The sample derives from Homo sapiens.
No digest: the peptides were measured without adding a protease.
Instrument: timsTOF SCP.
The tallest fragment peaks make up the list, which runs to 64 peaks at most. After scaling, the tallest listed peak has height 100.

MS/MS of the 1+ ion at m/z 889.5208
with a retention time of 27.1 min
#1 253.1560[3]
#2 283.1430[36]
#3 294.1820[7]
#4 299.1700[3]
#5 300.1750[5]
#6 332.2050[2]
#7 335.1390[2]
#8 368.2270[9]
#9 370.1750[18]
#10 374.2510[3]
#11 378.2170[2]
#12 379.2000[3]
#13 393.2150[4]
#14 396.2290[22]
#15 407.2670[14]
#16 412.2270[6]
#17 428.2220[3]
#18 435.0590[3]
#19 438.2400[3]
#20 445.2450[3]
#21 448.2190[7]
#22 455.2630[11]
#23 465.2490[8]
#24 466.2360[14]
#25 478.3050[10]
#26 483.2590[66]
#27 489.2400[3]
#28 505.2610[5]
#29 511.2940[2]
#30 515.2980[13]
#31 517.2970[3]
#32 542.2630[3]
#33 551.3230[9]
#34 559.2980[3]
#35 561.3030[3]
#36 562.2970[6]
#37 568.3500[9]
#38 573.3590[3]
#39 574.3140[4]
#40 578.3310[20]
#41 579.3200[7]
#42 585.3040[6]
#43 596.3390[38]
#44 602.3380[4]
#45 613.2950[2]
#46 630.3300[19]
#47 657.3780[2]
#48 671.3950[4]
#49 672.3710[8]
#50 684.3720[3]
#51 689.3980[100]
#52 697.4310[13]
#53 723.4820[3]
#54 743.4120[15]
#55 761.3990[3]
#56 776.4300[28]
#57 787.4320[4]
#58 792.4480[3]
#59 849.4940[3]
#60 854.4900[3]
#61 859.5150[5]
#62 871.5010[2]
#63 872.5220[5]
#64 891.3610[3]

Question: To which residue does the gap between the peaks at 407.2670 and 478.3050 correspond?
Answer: Observed difference: 71.0380. Matching residue: alanine (A). Residue mass: 71.0371.

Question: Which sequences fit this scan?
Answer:
1. ISPNAIFK 0.99

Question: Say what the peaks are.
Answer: 689.3980 [y6], 483.2590 [b5], 596.3390 [b6], 283.1430 [int. PNA], 776.4300 [y7], 396.2290 [int. PNAI], 578.3310 [b6-H2O], 370.1750 [int. SPNA], 743.4120 [b7], 466.2360 [b5-NH3], 407.2670 [y3], 455.2630 [a5], 478.3050 [y4], 568.3500 [a6], 672.3710 [y6-NH3], 465.2490 [b5-H2O], 294.1820 [y2], 579.3200 [b6-NH3], 299.1700 [int. NAI], 871.5010 [precursor-H2O]

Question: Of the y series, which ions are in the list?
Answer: y2, y3, y4, y6 and y7.

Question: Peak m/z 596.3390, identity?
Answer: m/z 596.3390 is labelled b6, which refers to the first 6 residues (ISPNAI), charge 1+.

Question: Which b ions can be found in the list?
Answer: b5, b6 and b7.

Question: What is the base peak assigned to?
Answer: Peak m/z 689.3980 -> y6: the last 6 residues (PNAIFK), charge 1+.